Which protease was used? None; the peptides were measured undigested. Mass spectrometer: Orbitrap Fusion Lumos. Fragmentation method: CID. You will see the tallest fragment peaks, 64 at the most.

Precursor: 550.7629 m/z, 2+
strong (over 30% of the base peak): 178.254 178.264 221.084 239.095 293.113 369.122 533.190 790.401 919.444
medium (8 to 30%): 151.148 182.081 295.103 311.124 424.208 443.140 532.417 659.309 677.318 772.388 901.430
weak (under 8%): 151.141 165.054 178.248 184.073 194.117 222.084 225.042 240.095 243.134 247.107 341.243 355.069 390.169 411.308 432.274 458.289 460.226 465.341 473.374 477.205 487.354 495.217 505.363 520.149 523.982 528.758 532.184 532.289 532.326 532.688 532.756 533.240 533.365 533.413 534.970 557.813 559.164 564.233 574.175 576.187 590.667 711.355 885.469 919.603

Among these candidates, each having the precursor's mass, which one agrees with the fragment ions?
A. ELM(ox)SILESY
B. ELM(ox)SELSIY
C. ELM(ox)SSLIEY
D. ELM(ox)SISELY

Choose C, ELM(ox)SSLIEY. Matched ions (b and y): 6 for A, 6 for B, 11 for C and 8 for D.

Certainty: very strong
What each peak is:
182.081	y1
243.134	b2
293.113	y2-18
311.124	y2
390.169	b3
424.208	y3
477.205	b4
564.233	b5
659.309	b6-18
677.318	b6
711.355	y6
772.388	b7-18
790.401	b7
901.430	b8-18
919.444	b8